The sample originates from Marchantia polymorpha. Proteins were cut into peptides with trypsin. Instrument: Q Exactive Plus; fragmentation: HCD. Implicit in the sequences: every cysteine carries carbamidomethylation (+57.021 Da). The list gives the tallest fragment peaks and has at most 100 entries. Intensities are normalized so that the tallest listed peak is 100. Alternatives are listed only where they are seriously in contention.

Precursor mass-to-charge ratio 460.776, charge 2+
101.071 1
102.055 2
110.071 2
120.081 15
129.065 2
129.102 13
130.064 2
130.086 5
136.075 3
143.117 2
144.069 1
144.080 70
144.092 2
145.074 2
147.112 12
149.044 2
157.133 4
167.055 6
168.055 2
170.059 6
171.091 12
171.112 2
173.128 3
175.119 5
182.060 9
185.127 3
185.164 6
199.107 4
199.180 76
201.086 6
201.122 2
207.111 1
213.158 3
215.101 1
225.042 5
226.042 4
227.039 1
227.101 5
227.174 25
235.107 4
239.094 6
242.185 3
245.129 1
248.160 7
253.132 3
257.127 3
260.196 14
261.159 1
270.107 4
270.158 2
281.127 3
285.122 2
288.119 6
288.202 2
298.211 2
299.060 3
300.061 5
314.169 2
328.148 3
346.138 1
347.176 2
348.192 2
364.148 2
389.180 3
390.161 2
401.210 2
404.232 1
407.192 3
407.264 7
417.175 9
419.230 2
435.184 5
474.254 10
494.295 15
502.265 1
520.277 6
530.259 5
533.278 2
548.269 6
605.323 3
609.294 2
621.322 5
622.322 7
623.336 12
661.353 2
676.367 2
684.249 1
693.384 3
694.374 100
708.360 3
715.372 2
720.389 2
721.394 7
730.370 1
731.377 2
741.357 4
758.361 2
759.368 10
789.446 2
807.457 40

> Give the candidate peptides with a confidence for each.
1. ILAESFLK: 99%

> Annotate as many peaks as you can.
immonium E at 102.055 | immonium F at 120.081 | y1-H2O at 129.102 | y1-NH3 at 130.086 | y1 at 147.112 | int LA-CO at 157.133 | int LA at 185.127 | a2 at 199.180 | int AE at 201.086 | int SF-CO at 207.111 | b2 at 227.174 | int SF at 235.107 | y2-H2O at 242.185 | y2 at 260.196 | int FL at 261.159 | int AES-H2O at 270.107 | int AES at 288.119 | b3 at 298.211 | int LAE at 314.169 | int ESF-H2O at 346.138 | int SFL at 348.192 | int ESF at 364.148 | y7^2+ at 404.232 | y3 at 407.264 | int AESF at 435.184 | y4 at 494.295 | y5-H2O at 605.323 | y5 at 623.336 | b6 at 661.353 | y6-H2O at 676.367 | y6 at 694.374 | y7-H2O at 789.446 | y7 at 807.457

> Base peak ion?
The ion at m/z 694.374 is y6, corresponding to the last 6 residues (AESFLK), charge 1+.

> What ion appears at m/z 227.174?
m/z 227.174, ion b2, the first 2 residues (IL), charge 1+.

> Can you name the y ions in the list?
y1, y2, y3, y4, y5, y6 and y7.

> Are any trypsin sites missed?
Missed cleavages: none.